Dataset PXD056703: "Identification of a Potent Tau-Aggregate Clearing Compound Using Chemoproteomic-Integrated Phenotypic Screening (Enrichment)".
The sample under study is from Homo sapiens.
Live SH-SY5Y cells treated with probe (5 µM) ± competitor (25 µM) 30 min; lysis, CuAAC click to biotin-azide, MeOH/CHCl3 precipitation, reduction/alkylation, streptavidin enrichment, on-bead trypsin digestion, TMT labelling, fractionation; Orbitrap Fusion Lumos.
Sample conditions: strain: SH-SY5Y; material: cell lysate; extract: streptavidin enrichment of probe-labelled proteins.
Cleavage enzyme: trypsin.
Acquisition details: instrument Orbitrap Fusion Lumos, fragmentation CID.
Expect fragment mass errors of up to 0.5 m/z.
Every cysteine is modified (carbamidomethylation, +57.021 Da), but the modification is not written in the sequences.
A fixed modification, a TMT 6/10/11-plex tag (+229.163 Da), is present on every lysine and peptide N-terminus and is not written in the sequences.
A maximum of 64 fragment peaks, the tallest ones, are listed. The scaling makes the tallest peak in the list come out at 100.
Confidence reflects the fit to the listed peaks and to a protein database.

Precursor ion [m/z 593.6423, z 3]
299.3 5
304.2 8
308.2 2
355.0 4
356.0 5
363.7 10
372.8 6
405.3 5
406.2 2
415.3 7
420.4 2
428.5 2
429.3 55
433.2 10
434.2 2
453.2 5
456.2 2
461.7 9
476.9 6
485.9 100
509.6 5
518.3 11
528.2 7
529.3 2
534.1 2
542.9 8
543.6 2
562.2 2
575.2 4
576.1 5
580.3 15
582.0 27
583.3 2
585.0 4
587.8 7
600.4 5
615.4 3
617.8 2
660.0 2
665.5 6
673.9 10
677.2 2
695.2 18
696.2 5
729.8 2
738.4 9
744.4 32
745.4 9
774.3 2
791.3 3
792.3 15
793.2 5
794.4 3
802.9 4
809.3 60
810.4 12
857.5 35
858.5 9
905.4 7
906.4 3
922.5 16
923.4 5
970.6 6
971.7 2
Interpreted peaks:
y2: 304.2
y3: 433.2
y4: 580.3
y5: 695.2
y6: 809.3
y6++: 405.3
y7: 922.5
y7++: 461.7
y8++: 518.3
b2: 415.3
b3: 528.2
b4: 615.4
b5: 744.4
b6: 857.5
b6++: 429.3
b7: 970.6
b7++: 485.9
b8++: 542.9
b9++: 600.4
b12++: 802.9
y6-H2O: 791.3
y6-NH3: 792.3
y7-NH3: 905.4
b10++ or y11-H2O++: 673.9
y3 13C: 434.2
b3 13C: 529.3
y5 13C: 696.2
b5 13C: 745.4
y6-NH3 13C: 793.2
y6 13C: 810.4
b6 13C: 858.5
y7-NH3 13C: 906.4
y7 13C: 923.4
b7 13C: 971.7
First choice: GQLSELLNDFEER, high, 99%
Elemental formula: C74[13C]4H124N19[15N]O27
Protein match: Capping protein-inhibiting regulator of actin dynamics (CRACD, Q6ZU35)
Protein positions: 417-429
Protein's organism: Homo sapiens
Precursor neutral mass: 1777.905 Da
Order not fixed by the main ion series: G1-Q2